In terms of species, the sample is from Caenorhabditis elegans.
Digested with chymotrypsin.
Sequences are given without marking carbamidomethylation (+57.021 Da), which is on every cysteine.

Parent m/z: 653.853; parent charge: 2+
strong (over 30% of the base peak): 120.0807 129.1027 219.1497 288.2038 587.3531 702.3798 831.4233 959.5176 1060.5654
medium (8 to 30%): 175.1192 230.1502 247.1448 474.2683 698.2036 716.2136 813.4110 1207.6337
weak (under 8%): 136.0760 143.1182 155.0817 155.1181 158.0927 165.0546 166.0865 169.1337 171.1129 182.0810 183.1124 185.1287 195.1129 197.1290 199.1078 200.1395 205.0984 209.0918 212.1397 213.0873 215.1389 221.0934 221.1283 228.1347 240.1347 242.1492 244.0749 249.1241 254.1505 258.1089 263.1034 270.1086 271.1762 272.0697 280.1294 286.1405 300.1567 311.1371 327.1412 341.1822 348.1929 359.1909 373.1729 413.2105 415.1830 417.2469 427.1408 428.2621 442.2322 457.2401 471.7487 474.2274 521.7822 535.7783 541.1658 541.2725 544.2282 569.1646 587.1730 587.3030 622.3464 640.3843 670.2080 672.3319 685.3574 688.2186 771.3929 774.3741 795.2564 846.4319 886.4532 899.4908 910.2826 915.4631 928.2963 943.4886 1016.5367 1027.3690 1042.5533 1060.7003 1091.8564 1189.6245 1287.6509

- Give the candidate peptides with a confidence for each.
  VFTKEDLGEIR, 99%

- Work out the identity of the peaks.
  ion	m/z
imm(F)	120.0807
int. LG-CO	143.1182
y1-NH3+	158.0927
int. LG	171.1129
y1+	175.1192
int. TK-H2O	212.1397
a2+	219.1497
int. FT-CO	221.1283
int. TK	230.1502
b2+	247.1448
int. FT	249.1241
y2-NH3+	271.1762
int. DLG	286.1405
y2+	288.2038
int. LGE	300.1567
int. TKE-H2O	341.1822
b3+	348.1929
int. TKE	359.1909
int. KED	373.1729
int. EDLG	415.1830
y3+	417.2469
y4-NH3+	457.2401
y8-NH3++	471.7487
y4+	474.2683
y9-H2O++	521.7822
y5+	587.3531
y6-NH3+	685.3574
y6+	702.3798
y7-H2O+	813.4110
y7+	831.4233
y8+	959.5176
y9-H2O+	1042.5533
y9+	1060.5654
y10-H2O+	1189.6245
y10+	1207.6337

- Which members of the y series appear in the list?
  y1, y2, y3, y4, y5, y6, y7, y8, y9 and y10.

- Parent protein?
  Large ribosomal subunit protein uL10 (rplp-0, Q93572), residues 89 to 99.

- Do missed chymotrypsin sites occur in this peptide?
  2, located after F2 and L7.